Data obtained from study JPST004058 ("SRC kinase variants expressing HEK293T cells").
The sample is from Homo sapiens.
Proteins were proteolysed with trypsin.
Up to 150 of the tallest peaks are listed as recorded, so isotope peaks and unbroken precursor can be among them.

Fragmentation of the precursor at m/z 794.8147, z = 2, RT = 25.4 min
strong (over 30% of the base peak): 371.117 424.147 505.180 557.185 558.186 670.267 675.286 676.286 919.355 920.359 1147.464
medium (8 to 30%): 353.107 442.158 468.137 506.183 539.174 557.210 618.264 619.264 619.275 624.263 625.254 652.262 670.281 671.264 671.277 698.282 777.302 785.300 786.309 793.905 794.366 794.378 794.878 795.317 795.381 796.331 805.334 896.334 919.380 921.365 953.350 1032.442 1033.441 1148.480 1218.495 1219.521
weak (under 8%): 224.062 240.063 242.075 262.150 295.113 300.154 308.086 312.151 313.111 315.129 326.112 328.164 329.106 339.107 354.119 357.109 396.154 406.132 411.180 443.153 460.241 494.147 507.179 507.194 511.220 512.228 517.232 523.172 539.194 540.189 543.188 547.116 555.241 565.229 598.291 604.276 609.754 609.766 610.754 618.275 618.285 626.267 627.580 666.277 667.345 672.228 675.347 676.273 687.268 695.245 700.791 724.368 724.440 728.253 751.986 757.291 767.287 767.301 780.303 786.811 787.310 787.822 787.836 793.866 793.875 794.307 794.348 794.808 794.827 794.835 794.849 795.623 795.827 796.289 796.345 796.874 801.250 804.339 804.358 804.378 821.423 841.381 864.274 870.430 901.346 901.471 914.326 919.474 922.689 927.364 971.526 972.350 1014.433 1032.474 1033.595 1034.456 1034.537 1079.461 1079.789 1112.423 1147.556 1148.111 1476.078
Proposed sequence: no confident match
Precursor neutral mass: 1587.615 Da